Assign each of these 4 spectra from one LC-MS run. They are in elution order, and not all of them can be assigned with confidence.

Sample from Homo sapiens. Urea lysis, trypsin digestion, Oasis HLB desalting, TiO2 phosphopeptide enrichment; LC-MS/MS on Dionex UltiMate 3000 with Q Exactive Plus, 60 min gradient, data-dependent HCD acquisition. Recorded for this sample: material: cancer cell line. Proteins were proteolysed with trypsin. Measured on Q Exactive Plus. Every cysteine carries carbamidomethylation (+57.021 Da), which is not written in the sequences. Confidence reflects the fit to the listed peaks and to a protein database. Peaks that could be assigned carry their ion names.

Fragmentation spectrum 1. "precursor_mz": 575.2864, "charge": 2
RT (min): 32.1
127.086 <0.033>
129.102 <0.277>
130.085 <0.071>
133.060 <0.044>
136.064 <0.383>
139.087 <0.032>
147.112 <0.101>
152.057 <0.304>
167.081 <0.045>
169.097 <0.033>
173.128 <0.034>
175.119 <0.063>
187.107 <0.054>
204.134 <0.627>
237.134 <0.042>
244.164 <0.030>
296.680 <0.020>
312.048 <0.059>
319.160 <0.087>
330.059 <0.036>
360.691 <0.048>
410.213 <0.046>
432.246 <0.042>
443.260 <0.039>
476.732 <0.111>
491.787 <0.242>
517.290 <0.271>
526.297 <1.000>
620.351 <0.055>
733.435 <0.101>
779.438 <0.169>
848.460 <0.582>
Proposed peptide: unassigned

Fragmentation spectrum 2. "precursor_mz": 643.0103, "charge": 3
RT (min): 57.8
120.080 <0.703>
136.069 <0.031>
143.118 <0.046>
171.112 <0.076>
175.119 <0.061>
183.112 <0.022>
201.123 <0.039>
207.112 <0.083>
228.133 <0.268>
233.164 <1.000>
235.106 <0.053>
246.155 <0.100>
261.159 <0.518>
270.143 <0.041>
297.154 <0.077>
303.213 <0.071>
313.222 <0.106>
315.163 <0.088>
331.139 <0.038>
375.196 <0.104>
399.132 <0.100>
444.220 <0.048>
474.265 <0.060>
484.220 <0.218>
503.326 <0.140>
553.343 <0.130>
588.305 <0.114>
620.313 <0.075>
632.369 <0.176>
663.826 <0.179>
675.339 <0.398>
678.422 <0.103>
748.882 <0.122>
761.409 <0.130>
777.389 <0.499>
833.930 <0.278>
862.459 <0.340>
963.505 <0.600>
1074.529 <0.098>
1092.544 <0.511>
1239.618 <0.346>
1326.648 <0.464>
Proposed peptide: unassigned

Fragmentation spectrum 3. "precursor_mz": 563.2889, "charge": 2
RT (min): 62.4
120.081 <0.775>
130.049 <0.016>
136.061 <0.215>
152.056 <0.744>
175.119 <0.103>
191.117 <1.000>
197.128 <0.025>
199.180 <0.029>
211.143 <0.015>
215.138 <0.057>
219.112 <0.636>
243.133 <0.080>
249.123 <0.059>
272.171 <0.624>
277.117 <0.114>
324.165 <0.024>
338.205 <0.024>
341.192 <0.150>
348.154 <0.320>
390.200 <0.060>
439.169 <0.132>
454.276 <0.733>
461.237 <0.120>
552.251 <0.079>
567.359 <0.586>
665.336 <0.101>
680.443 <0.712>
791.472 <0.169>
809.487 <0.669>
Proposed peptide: unidentified

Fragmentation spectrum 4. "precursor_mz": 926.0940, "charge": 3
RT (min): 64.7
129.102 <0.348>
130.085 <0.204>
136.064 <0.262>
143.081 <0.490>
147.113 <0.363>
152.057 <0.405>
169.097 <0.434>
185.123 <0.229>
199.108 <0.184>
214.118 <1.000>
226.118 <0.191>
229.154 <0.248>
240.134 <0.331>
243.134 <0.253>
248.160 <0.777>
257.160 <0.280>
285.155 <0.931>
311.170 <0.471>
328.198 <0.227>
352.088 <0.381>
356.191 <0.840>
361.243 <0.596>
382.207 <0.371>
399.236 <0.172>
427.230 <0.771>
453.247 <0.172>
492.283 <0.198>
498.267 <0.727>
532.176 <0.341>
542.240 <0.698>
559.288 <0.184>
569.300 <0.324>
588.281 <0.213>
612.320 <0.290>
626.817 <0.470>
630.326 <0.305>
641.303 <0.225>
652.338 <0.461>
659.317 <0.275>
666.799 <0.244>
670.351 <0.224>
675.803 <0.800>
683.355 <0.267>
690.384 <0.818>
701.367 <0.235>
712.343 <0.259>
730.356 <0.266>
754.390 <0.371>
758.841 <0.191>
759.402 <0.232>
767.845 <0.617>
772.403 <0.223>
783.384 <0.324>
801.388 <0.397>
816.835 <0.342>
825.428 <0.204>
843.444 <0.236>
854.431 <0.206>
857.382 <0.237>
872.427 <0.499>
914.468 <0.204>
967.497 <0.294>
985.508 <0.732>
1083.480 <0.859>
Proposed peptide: none found